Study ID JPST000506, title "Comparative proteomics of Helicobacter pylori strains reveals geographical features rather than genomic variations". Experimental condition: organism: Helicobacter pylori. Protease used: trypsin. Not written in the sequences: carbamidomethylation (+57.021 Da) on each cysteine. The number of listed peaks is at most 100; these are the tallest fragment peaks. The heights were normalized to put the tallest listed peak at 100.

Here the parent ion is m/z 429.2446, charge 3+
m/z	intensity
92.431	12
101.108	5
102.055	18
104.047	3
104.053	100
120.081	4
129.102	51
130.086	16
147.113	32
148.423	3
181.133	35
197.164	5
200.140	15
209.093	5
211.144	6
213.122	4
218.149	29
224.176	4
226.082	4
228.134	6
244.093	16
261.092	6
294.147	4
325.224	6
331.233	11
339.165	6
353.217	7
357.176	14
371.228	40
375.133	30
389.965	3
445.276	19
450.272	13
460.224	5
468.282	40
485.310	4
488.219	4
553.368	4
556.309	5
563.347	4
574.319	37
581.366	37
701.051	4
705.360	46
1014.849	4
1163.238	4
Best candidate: KIEPIMENLAK (near certain)
PTMs: none
Calculated monoisotopic mass: 1284.7112 Da
Matched intensity: 85%
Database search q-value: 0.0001
Identified fragments: 147.113 -> y1; 218.149 -> y2; 331.233 -> y3; 445.276 -> y4; 574.319 -> y5; 705.360 -> y6; 371.228 -> b3; 468.282 -> b4; 581.366 -> b5; 129.102 -> y1-H2O; 130.086 -> y1-NH3; 200.140 -> y2-H2O; 556.309 -> y5-H2O; 224.176 -> b2-H2O; 353.217 -> b3-H2O; 450.272 -> b4-H2O; 101.108 -> a1; 553.368 -> a5; 211.144 -> int. PI; 226.082 -> int. EN-H2O; 228.134 -> int. NL; 244.093 -> int. EN; 261.092 -> int. ME; 339.165 -> int. ENL-H2O; 357.176 -> int. ENL; 375.133 -> int. MEN; 488.219 -> int. IMEN; 102.055 -> immonium E; 104.053 -> immonium M